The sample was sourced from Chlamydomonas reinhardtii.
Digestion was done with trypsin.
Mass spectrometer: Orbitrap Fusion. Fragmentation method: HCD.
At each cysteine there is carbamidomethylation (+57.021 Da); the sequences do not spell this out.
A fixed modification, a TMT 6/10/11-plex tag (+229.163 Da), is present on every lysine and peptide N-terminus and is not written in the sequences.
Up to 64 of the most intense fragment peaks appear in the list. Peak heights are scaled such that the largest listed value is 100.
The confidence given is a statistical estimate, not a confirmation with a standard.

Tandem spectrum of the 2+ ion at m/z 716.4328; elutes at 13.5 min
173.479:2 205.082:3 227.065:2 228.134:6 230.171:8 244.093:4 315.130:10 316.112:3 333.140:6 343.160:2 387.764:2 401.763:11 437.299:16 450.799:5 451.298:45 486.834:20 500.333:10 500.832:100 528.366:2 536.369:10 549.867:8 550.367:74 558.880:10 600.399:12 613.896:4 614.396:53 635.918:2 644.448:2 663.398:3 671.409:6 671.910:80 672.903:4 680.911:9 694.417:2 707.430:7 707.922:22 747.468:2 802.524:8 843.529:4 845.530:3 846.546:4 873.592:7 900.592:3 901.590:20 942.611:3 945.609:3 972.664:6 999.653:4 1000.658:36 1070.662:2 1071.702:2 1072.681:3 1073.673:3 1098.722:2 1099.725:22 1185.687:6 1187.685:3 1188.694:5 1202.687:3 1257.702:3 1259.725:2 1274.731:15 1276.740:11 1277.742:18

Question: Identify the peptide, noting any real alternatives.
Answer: GKGTVVVQDA
Posterior probability: 99%

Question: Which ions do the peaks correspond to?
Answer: 205.082 = y2, 228.134 = internal VQ, 230.171 = cleaved tag, 244.093 = internal QD, 315.130 = y3-H2O, 316.112 = y3-NH3, 333.140 = y3, 343.160 = internal VQD, 451.298 = b5 2+, 500.832 = b6 2+, 550.367 = b7 2+, 614.396 = b8 2+, 644.448 = b2, 663.398 = b9-NH3 2+, 671.910 = b9 2+, 707.430 = p-H2O 2+, 707.922 = p-NH3 2+, 802.524 = b4, 873.592 = a5, 901.590 = b5, 972.664 = a6, 1000.658 = b6, 1099.725 = b7

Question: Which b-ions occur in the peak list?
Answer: b2, b4, b5, b6, b7, b8 and b9.

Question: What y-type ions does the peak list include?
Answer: y2 and y3.

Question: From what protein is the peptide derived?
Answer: Large ribosomal subunit protein eL31 (RPL31, P45841), residues 107 to 116; number of other genes with the same peptide: 1.

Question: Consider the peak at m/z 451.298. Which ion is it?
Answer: The peak at m/z 451.298 comes from b5 2+, that is, the first 5 residues (GKGTV), charge 2+.